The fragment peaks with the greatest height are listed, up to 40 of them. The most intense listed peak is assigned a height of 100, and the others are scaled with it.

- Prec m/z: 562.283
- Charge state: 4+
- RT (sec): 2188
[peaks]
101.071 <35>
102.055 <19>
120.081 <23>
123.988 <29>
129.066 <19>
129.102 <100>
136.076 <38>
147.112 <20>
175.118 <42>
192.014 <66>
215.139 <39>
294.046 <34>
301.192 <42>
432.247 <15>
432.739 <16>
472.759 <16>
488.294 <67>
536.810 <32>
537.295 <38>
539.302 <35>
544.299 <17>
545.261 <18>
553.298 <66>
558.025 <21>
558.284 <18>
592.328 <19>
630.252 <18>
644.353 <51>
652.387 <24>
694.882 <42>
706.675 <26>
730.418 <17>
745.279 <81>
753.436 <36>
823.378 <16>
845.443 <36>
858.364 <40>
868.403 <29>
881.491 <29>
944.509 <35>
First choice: KPC(cam)DEDLTSQKVDELGQKR
Confidence: 99%
Competing matches: -
Modified residues: carbamidomethylation on C3 | Formula: C92H156N28O35S | Monoisotopic mass: 2245.1009 Da | Intensity explained: 52% | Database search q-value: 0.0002 | Neutral mass: 2245.103 Da
Ion assignments: b6 = 745.28 | y4 = 488.29 | y11++ = 644.35 | y1 = 175.12 | y12++ = 694.88 | y5++ = 301.19 | b7 = 858.36 | int(LT) = 215.14 | y7 = 845.44 | Imm-Q = 101.07 | y8 = 944.51 | y9++ = 536.81 | y18+++ = 706.68 | parent-NH3++++ = 558.03 | Imm-E = 102.06 | y10-NH3++ = 592.33 | parent-NH3++++ isotope = 558.28 | b5 = 630.25 | y6 = 730.42 | b14++ = 823.38 | y8++ = 472.76

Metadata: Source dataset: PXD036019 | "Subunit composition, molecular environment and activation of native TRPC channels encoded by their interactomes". Species listed for the study: Mus musculus and Rattus norvegicus. Recorded for this sample: material: brain plasma membrane-enriched fraction; genotype: TRPC1 knockout; treatment: affinity purification with anti-TRPC1 antibodies (1A+1B); extract: solubilised in ComplexioLyte CL-91. Cleaved with trypsin.